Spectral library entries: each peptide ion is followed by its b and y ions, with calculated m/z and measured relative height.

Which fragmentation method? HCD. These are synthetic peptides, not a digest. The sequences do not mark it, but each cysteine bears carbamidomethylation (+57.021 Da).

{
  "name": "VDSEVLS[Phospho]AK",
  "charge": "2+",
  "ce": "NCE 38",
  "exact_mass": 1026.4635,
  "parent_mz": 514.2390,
  "m_z": [147.113,215.103,218.150,302.135,385.148,431.177,597.301,928.402],
  "h": [23.0,100.0,21.0,12.0,15.0,24.0,11.0,11.0],
  "ann": ["y1+","b2+","y2+","b3+","y3+","b4+","y5+","y8+"]
}

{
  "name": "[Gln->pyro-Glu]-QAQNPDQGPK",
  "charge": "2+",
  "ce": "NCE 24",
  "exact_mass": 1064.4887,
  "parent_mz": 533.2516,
  "m_z": [147.113,183.076,244.166,301.187,311.135,321.166,378.188,425.178,429.246,442.217,544.273,641.325,755.368,822.338],
  "h": [1.0,4.0,4.0,8.0,39.0,4.0,4.0,27.0,5.0,7.0,4.0,100.0,26.0,1.0],
  "ann": ["y1+","b2+","y2+","y3+","b3+","y6++","y7++","b4+","y4+","y8++","y5+","y6+","y7+","b8+"]
}

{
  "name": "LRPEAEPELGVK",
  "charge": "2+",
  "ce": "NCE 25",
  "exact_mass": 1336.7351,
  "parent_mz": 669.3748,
  "m_z": [147.113,246.181,270.192,303.203,416.287,461.735,496.288,518.277,534.782,546.788,567.325,596.322,612.833,642.382,696.367,771.425,793.420,842.462,922.463,1035.547,1068.557,1092.568,1191.637],
  "h": [56.0,20.0,65.0,37.0,72.0,9.0,16.0,16.0,27.0,43.0,8.0,10.0,6.0,63.0,73.0,7.0,5.0,12.0,90.0,36.0,100.0,72.0,71.0],
  "ann": ["y1+","y2+","b2+","y3+","y4+","b8++","b4+","b9++","y10++","b10++","b5+","b11++","y11++","y6+","b6+","y7+","b7+","y8+","b8+","b9+","y10+","b10+","b11+"]
}

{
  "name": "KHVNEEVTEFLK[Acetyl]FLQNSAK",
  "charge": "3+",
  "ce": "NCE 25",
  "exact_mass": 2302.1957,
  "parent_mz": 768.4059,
  "m_z": [147.113,419.225,489.274,533.762,545.816,547.283,607.296,619.351,660.367,663.838,748.891,807.436,822.425,836.426,878.967,942.996,977.541,1066.516,1090.625,1213.585],
  "h": [16.0,18.0,15.0,28.0,7.0,36.0,43.0,5.0,41.0,19.0,100.0,84.0,46.0,6.0,30.0,9.0,69.0,21.0,20.0,15.0],
  "ann": ["y1+","y4+","y8++","b9++","y9++","y5+","b10++","y10++","y6+","b11++","b12++","y7+","b13++","b7+","b14++","b15++","y8+","b9+","y9+","b10+"]
}